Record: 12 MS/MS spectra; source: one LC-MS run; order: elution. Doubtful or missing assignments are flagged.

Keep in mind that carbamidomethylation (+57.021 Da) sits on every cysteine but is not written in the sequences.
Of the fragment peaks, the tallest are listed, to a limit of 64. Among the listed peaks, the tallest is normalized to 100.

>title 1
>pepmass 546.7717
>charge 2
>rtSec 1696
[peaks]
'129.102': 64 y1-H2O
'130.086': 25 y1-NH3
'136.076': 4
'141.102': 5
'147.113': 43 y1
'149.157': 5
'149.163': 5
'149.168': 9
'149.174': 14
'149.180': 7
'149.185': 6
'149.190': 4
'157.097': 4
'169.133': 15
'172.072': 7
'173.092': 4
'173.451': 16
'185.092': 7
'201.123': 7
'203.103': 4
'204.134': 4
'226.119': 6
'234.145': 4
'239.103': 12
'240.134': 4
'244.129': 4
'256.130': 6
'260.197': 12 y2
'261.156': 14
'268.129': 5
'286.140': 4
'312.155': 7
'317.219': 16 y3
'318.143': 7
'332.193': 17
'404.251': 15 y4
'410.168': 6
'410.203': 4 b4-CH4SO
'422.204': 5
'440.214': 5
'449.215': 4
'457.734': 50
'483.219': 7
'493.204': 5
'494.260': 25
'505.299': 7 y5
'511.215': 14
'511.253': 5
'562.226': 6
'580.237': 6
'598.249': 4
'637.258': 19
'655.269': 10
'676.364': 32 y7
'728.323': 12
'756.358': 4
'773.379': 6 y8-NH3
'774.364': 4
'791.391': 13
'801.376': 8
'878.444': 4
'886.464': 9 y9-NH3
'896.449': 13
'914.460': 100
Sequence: (ac)-M(ox)INGNTSGLK
Certainty: very likely, 95%
Intensity explained: 30%; Protein match: GTPase HflX (hflX, D5RDR1); Taxon: Fusobacterium nucleatum; Precursor neutral mass: 1091.529 Da; Residues the ladder does not order: M1-N3, G4-N5

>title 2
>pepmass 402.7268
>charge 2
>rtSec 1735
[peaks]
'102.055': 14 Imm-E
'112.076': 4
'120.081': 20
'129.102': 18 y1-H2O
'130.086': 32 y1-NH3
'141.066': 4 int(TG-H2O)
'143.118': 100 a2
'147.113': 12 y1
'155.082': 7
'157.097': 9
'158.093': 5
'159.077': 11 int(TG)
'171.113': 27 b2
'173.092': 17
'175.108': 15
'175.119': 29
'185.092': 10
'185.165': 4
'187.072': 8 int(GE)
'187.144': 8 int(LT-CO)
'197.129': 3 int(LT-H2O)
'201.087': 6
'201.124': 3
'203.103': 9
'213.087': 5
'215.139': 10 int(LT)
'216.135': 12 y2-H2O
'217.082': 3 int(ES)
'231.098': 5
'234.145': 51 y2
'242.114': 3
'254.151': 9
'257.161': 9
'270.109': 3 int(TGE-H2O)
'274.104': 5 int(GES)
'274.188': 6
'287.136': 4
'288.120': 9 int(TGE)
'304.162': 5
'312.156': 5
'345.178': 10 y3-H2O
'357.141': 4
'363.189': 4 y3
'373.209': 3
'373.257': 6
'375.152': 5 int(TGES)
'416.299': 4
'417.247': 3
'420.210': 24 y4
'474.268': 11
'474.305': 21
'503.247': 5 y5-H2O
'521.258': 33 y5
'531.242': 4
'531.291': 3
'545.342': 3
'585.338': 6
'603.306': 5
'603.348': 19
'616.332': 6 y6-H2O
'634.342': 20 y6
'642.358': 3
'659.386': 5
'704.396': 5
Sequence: AVLTGESK
Certainty: near certain, 98%
Intensity explained: 60%; Protein match: Glutamate--tRNA ligase (gltX, Q8RDZ8); Taxon: Fusobacterium nucleatum; Precursor neutral mass: 803.439 Da; Residues the ladder does not order: A1-V2
Probably co-isolated: TTETVVR (2+, m/z 403.22): y1 175.119, b2 203.103, y2 274.188, y3 373.257, y4 474.305, y5 603.348, y6 704.396

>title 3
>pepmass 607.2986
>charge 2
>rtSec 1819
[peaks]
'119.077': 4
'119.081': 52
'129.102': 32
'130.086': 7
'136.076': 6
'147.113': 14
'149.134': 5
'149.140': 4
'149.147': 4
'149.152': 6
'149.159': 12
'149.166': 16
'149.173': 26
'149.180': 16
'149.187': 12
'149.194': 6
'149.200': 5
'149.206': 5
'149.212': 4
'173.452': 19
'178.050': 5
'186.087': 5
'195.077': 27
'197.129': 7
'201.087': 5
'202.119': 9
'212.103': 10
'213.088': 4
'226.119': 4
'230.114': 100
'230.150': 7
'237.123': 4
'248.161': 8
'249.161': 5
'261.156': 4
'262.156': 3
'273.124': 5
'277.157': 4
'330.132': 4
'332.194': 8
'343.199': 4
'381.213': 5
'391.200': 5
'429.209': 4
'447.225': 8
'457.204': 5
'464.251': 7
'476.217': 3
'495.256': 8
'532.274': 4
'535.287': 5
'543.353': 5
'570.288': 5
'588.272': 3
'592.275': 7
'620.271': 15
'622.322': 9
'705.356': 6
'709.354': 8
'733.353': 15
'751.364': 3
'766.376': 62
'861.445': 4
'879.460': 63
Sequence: no reliable match
Precursor neutral mass: 1212.583 Da

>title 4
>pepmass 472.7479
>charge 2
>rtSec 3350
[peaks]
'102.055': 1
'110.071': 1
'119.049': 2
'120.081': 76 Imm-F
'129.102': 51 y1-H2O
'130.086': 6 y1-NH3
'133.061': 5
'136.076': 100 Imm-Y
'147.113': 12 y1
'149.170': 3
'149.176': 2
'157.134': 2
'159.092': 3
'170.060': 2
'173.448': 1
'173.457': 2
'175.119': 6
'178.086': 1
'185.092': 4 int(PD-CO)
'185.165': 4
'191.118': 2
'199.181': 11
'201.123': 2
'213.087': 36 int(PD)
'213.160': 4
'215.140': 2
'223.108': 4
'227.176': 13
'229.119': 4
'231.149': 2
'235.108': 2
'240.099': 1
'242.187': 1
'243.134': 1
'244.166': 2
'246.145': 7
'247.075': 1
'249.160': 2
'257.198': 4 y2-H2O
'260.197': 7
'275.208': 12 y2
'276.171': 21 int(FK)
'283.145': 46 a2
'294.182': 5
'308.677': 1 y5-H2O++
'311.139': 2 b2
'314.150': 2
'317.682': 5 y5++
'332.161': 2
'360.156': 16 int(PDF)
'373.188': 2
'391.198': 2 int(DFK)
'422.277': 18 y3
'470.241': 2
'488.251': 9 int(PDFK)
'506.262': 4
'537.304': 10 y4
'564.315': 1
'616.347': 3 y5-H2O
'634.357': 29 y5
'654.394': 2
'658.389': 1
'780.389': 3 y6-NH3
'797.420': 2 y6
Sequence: FYPDFKK
Certainty: very likely, 95%
Intensity explained: 79%; Protein match: Methionine--tRNA ligase (metG, Q8RE57); Taxon: Fusobacterium nucleatum; Precursor neutral mass: 943.481 Da; Residues the ladder does not order: none

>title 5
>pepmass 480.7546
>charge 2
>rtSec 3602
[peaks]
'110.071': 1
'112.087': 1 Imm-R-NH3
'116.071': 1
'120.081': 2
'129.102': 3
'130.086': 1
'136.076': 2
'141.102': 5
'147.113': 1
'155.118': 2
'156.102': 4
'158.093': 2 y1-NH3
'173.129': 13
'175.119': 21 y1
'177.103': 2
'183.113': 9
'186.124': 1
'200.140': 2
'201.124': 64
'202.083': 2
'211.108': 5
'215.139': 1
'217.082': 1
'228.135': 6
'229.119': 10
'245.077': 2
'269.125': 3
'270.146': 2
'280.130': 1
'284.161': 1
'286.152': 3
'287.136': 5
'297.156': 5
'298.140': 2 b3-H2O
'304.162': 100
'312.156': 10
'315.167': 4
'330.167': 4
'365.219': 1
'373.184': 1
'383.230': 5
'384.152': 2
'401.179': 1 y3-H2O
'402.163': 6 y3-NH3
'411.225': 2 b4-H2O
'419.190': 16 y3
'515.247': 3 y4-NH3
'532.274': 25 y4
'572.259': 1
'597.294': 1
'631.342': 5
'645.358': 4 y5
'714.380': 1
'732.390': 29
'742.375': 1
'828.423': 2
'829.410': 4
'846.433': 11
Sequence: DSLIIEDR
Certainty: very likely, 85%
Intensity explained: 20%; Precursor neutral mass: 959.495 Da; Residues the ladder does not order: D1-L3, E6-D7

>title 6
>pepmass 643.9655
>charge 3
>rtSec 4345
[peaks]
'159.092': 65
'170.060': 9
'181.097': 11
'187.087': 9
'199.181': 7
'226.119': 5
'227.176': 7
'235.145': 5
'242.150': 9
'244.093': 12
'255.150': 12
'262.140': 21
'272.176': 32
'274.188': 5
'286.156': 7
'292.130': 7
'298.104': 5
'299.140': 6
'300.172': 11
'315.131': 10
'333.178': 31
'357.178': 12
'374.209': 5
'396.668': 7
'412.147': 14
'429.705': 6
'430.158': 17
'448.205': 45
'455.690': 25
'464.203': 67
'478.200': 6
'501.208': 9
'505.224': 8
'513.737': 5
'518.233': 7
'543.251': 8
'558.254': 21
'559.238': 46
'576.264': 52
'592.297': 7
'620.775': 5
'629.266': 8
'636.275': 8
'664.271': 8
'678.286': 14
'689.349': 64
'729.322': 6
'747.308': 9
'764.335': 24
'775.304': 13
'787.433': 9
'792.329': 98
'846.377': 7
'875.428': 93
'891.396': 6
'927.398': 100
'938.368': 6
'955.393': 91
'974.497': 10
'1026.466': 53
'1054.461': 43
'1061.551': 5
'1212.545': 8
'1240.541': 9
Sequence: unidentified
Precursor neutral mass: 1928.875 Da
Several fragments fit a peptide of similar m/z: YQDRDNYVWIQDADK (3+, m/z 643.63): y2 262.140, b2 292.130, y3 333.178, y4 448.205, y5 576.264, b5 678.286, y6 689.349, b6 792.329, y7 875.428, b7 955.393, y8 974.497, b8 1054.461, b9 1240.541

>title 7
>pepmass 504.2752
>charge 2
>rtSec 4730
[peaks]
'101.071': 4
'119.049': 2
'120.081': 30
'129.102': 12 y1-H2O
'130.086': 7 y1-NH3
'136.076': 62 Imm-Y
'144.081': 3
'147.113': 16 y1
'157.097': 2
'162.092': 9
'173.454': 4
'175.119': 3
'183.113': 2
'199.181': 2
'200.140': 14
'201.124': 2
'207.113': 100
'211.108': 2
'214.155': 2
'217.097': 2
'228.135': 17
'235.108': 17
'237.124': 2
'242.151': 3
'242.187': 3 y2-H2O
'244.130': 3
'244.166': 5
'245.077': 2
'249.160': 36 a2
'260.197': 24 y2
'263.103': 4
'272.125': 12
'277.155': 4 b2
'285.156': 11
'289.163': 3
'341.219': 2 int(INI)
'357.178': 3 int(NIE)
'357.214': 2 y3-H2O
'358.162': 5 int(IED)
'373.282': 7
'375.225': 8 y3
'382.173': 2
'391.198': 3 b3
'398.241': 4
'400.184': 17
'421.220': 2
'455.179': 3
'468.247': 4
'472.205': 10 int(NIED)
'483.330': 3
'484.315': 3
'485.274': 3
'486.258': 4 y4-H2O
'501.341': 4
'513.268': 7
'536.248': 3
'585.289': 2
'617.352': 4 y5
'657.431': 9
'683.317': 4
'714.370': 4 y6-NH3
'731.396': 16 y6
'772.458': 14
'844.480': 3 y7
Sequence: YINIEDLK
Certainty: very likely, 95%
Intensity explained: 39%; Protein match: DUF2194 domain-containing protein (HMPREF0397_0704, D5RBW9); Taxon: Fusobacterium nucleatum; Precursor neutral mass: 1006.536 Da; Residues the ladder does not order: I4-E5
Probably co-isolated: SFDGVQILK (2+, m/z 503.78): b2 235.108, y3 373.282, y4 501.341, y6 657.431, y7 772.458

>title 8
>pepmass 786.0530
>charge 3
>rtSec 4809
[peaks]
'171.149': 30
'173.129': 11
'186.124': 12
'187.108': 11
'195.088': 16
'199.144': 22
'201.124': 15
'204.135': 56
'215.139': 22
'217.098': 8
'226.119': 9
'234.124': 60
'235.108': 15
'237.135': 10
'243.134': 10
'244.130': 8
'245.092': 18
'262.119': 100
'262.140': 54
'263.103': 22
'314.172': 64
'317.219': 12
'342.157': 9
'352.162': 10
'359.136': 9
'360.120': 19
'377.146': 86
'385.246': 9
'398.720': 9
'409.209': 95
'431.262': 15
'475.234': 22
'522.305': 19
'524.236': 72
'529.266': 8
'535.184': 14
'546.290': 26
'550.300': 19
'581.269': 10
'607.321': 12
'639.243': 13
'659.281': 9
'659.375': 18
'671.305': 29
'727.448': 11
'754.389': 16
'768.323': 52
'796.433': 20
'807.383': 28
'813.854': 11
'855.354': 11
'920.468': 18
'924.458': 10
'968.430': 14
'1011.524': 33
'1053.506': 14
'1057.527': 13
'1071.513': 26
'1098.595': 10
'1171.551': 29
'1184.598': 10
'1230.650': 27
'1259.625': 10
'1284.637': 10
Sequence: unknown
Precursor neutral mass: 2355.137 Da
Several fragments fit a peptide of similar m/z: VVDVHGFSTELCGGTHIDNIGK (3+, m/z 785.72): b2 199.144, y2 204.135, b3 314.172, y3 317.219, y4 431.262, y5 546.290, b5 550.300, b6 607.321, y6 659.375, b7 754.389, y7 796.433, y10 1011.524, b10 1071.513, y11 1171.551, b11 1184.598, y12 1284.637

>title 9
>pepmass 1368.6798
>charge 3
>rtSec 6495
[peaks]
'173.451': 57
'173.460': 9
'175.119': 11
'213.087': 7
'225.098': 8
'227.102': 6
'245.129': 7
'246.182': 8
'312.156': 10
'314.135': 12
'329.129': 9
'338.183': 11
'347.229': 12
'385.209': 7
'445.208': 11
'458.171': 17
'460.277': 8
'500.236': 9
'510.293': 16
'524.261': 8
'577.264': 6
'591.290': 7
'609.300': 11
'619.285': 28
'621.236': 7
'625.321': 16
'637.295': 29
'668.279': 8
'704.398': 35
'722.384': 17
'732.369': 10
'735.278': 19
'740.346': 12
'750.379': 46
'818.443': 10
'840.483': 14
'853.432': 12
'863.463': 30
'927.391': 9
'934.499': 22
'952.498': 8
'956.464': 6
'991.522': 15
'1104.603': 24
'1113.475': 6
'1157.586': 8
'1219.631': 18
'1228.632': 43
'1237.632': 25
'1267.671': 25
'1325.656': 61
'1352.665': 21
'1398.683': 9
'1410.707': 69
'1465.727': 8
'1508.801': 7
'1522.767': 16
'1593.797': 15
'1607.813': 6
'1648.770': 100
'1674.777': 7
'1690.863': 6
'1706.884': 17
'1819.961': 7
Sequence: unidentified
Precursor neutral mass: 4103.018 Da

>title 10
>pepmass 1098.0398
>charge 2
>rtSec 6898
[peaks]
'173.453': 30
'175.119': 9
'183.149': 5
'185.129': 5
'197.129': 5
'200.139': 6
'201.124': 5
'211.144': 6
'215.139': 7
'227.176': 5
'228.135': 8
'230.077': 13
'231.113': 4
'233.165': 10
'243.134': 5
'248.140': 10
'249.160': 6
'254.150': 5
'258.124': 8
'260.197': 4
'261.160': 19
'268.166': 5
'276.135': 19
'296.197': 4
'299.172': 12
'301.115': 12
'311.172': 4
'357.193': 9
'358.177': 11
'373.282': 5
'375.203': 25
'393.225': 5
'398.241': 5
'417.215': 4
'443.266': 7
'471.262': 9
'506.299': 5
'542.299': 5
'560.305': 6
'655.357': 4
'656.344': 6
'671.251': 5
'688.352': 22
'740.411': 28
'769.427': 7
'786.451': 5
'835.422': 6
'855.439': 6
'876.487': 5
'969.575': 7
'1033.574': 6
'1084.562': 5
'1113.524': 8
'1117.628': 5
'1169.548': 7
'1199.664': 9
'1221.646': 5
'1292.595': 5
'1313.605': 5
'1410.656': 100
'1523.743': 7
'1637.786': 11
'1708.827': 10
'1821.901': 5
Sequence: unassigned
Precursor neutral mass: 2194.065 Da
Several fragments fit a peptide of similar m/z: QFVIANIPAEEEDYAIAFR (2+, m/z 1098.56): y1 175.119, b2 276.135, b3 375.203, y3 393.225, y6 740.411, b7 786.451, y7 855.439, y9 1113.524, y11 1313.605, y12 1410.656, y13 1523.743, y14 1637.786, y15 1708.827, y16 1821.901

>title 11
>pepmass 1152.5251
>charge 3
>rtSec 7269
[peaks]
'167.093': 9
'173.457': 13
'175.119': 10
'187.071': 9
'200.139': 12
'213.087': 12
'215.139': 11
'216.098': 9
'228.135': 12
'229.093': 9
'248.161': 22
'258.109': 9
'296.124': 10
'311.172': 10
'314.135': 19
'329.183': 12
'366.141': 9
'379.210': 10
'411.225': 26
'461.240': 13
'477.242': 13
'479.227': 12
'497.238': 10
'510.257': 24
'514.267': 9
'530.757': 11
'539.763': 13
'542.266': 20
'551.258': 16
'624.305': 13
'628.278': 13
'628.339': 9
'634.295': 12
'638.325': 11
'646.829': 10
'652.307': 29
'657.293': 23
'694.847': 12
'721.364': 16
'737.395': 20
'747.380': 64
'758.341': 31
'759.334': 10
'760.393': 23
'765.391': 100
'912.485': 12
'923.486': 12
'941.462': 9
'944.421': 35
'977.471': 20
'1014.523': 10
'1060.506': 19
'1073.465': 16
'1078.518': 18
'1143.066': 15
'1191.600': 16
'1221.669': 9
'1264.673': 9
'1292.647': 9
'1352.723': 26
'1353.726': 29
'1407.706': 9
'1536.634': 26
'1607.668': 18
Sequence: no confident match
Precursor neutral mass: 3454.553 Da

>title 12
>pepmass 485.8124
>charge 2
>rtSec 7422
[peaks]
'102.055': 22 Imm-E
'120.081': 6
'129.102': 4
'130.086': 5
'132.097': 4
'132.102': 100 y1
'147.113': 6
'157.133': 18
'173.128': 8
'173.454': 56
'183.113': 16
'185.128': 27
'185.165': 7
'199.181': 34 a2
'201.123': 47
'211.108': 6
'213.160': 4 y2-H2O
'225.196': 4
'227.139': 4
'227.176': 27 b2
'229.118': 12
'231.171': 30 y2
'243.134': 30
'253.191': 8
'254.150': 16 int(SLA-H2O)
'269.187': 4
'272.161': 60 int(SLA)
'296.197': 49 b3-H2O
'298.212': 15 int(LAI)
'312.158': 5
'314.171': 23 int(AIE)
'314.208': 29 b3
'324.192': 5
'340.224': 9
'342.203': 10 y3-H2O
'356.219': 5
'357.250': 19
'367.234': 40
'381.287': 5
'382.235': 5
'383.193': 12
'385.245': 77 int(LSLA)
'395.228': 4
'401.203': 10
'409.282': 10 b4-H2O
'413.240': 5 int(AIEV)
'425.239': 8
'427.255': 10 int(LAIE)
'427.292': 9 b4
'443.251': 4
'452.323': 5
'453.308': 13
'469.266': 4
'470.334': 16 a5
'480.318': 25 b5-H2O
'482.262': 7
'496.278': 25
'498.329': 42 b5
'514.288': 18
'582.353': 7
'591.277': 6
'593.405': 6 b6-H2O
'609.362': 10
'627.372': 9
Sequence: ILSLAIEVI
Certainty: very likely, 95%
Intensity explained: 55%; Protein match: Large ribosomal subunit protein uL14 (rplN, Q8RIG5); Taxon: Fusobacterium nucleatum; Precursor neutral mass: 969.610 Da; Residues the ladder does not order: I6-E7

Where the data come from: Sample: Fusobacterium nucleatum subsp. nucleatum ATCC 23726. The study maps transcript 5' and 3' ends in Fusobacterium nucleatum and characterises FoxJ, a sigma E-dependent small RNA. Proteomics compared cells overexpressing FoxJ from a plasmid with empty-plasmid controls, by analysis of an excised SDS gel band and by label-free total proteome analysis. Enzyme used for proteolysis: trypsin. Measured on Orbitrap Fusion (HCD).